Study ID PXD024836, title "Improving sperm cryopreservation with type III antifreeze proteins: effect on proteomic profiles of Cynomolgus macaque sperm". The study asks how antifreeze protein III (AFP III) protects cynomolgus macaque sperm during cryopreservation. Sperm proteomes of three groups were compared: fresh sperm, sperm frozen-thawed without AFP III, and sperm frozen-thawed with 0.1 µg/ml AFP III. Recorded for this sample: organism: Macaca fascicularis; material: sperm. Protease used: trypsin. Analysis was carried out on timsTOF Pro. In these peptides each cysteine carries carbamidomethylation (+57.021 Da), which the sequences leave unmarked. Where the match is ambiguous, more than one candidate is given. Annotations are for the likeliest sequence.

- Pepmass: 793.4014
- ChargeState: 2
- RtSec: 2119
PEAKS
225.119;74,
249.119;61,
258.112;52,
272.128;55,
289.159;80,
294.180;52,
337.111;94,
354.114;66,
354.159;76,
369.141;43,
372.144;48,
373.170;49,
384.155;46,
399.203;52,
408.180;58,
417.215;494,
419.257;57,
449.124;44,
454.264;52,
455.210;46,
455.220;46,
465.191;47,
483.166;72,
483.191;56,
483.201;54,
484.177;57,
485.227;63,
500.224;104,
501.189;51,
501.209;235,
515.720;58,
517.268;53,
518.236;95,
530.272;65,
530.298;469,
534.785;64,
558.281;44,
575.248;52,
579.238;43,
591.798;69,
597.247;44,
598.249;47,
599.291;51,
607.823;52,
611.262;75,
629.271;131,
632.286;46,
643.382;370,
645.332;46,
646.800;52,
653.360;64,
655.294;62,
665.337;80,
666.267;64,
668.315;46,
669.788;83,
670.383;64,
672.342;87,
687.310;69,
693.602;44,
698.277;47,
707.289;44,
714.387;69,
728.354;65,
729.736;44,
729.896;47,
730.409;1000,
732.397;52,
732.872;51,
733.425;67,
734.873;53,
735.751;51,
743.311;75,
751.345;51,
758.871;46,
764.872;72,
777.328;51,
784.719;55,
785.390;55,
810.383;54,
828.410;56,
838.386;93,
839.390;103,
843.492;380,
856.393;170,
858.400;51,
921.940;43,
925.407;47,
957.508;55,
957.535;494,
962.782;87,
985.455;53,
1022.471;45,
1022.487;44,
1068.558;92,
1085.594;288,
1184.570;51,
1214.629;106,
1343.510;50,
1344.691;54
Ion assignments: 225.12 [b2-H2O] | 272.13 [y2-NH3] | 289.16 [y2] | 354.16 [b3-H2O] | 372.14 [int. EQN] | 399.20 [y3-H2O] | 417.22 [y3] | 483.20 [b4-H2O] | 485.23 [int. EQNL] | 501.19 [int. EEQN] | 501.21 [b4] | 530.30 [y4] | 534.79 [y9-NH3++] | 607.82 [y10++] | 611.26 [b5-H2O] | 629.27 [b5] | 643.38 [y5] | 672.34 [y11++] | 730.41 [y6] | 743.31 [b6] | 838.39 [b7-H2O] | 843.49 [y7] | 856.39 [b7] | 925.41 [b8-H2O] | 957.54 [y8] | 1068.56 [y9-NH3] | 1085.59 [y9] | 1214.63 [y10]
Best match: ELEEQNLSLIQNR
Probability correct: 99%
Formula: C66H112N20O25
Calculated mass: 1584.8107 Da
Mass error: -14.2 ppm
Share of listed intensity explained: 56%
Backbone bonds with an ion: 10 of 12
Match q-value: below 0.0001
Order not fixed by the main ion series: E1-L2, N12-R13